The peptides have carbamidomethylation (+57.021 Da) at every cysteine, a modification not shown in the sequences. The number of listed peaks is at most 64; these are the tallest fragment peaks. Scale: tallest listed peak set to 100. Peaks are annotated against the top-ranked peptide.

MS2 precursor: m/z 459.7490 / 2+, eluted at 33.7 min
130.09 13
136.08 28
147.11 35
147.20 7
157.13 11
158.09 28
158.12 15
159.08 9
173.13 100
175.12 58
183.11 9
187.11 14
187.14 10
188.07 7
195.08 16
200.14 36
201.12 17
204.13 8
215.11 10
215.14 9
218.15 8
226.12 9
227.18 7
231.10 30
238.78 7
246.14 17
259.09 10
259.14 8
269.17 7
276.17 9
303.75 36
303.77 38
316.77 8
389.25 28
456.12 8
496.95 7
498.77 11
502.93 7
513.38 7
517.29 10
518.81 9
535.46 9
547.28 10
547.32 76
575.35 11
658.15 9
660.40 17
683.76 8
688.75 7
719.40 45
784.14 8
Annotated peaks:
158.09 y1-NH3
175.12 y1
231.10 a2
259.09 b2
259.14 y2-NH3
276.17 y2
389.25 y3
547.32 y5
660.40 y6
Candidate sequences:
1) EELSALTR (99%)
Mods: none | Monoisotopic mass: 917.4818 Da | Mass error: +1.8 ppm | Matched intensity: 29% | Cleavages seen: 5 of 7 | Protein's organism: Equus caballus | Neutral mass: 917.483 Da

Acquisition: Biological source: Equus caballus. Sample conditions: material: dental pulp of cheek tooth; extract: guanidine hydrochloride extract. Digested with trypsin. Measured on Q Exactive HF.